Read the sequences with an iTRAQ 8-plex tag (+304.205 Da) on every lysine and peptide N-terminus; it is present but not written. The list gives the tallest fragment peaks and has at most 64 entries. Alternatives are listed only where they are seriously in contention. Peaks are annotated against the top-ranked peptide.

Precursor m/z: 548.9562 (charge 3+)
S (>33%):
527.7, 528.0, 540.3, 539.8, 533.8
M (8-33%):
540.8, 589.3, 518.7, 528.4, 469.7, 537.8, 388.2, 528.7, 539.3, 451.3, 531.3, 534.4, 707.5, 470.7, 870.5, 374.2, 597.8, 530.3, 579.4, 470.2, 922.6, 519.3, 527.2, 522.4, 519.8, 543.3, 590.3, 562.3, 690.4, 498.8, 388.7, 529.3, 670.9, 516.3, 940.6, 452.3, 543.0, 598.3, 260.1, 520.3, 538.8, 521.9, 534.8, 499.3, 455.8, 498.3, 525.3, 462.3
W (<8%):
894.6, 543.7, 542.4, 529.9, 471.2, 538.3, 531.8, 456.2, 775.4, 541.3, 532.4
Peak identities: 451.3 y_1 +K, 579.4 y_2 +Q, 707.5 y_3 +Q, 870.5 y_4 +Y, 589.3 b_2 +M(+15.99)H, 775.4 b_3 +W, 469.7 b_4^2 +Y, 533.8 b_5^2 +Q, 598.3 b_6^2 +Q, 562.3 y_2-NH3, 690.4 y_3-NH3, 543.3 precursor-H2O^3, 590.3 b_2 13C
Candidates:
1. M(+15.99)HWYQQK (good)
Modifications: oxidation on M1
Intensity explained: 21%
Cleavages seen: 5 of 6
Precursor neutral mass: 1643.847 Da
Residues the ladder does not order: M1-H2

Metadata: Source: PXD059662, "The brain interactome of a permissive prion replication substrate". Sampled organism(s): Mus musculus. Transcardiac 2% formaldehyde perfusion crosslinking; brain lysate immunoprecipitation with anti-PrP Fab (HuM-D18) beads; acid elution, TCEP reduction, 4-vinylpyridine alkylation, trypsin digestion, iTRAQ 8-plex labelling, C18 cleanup; LC-MS/MS on Orbitrap Fusion. The sample: material: brain; treatment: in vivo formaldehyde crosslinking (transcardiac perfusion); extract: anti-PrP immunoprecipitation eluate (HuM-D18 Fab), tryptic peptides. For digestion, trypsin was used. The instrument was Orbitrap Fusion, and the fragmentation method was CID. MS2 resolution: low (0.5 m/z tolerance).